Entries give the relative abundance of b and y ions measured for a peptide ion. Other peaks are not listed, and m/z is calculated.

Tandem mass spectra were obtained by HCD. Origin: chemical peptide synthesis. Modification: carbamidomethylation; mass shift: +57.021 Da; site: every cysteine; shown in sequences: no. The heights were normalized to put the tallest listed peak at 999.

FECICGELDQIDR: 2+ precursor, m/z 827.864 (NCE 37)
175.119 619 y1
277.118 519 b2
290.146 140 y2
403.230 110 y3
437.149 539 b3
531.289 689 y4
550.233 20 b4
646.315 200 y5
759.400 300 y6
888.442 110 y7
945.464 629 y8
1105.494 999 y9
1218.578 270 y10
1378.609 150 y11
1507.652 10 y12

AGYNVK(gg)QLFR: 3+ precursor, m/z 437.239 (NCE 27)
129.066 140 b2
175.119 190 y1
292.129 50 b3
322.187 410 y2
374.193 30 b6(2+)
403.238 230 y5(2+)
406.172 110 b4
435.271 599 y3
452.772 160 y6(2+)
505.241 160 b5
509.793 110 y7(2+)
563.330 999 y4
591.325 150 y8(2+)
619.836 120 y9(2+)
747.378 90 b6
805.468 410 y5
904.536 140 y6
1018.579 80 y7

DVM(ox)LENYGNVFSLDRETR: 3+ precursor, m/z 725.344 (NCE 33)
175.119 130 y1
215.103 220 b2
276.167 120 y2
281.159 60 y4(2+)
362.138 430 b3
405.209 30 y3
475.222 50 b4
512.265 60 y8(2+)
561.310 160 y4
561.799 60 y9(2+)
604.265 10 b5
618.820 50 y10(2+)
647.331 370 y11(2+)
728.863 260 y12(2+)
785.884 739 y13(2+)
850.405 959 y14(2+)
885.412 20 b15(2+)
906.947 999 y15(2+)
980.465 140 y16(2+)
1023.522 20 y8

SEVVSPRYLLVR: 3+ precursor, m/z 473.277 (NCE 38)
175.119 450 y1
217.082 609 b2
274.187 40 y2
316.150 50 b3
387.271 50 y3
410.264 10 y6(2+)
458.790 210 y7(2+)
500.355 60 y4
502.306 440 y8(2+)
551.840 729 y9(2+)
601.374 999 y10(2+)
663.419 150 y5
665.896 90 y11(2+)

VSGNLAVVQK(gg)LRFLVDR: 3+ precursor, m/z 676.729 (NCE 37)
175.119 430 y1
187.108 120 b2
244.129 10 b3
290.146 30 y2
325.187 20 y5(2+)
358.172 70 b4
389.214 20 y3
471.256 30 b5
502.298 20 y4
542.293 30 b6
580.849 30 y8(2+)
644.878 120 y9(2+)
649.367 50 y5
694.412 370 y10(2+)
743.946 539 y11(2+)
779.465 999 y12(2+)
836.007 270 y13(2+)
893.028 80 y14(2+)
921.539 290 y15(2+)
965.055 390 y16(2+)